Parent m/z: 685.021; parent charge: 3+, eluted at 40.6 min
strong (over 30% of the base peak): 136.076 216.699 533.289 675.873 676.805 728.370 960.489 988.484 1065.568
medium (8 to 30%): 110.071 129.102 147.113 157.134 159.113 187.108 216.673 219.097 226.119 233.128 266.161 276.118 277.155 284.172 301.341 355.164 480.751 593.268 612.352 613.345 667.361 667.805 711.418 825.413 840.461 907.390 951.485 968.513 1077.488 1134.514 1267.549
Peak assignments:
110.071	immonium H
129.102	y1-H2O
136.076	immonium Y
147.113	y1
159.113	a2
187.108	b2
226.119	int(PQ)
266.161	y2-H2O
284.172	y2
355.164	int(PQE)
533.289	y10^2+
612.352	y6
613.345	b6
711.418	y7
728.370	b7
825.413	b8
840.461	y8
951.485	y9-NH3
960.489	a9
968.513	y9
988.484	b9
1065.568	y10
Ranked matches: {"SVVNRGDPYPQEVGATVHK": "99%"}
PTMs: none
Chemical formula: C89H141N27O29
Monoisotopic mass: 2052.0389 Da
Intensity explained: 60%
Backbone bonds with an ion: 11 of 18
Precursor neutral mass: 2052.041 Da
Termini: one end was not made by the enzyme
Stretches of unproven order: S1-V2, V3-G6, G14-V17

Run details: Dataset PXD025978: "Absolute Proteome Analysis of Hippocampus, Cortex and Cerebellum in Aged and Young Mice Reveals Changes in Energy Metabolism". This one is from Mus musculus. Digestion: trypsin. MS2 spectra: HCD, acquired on Q Exactive HF.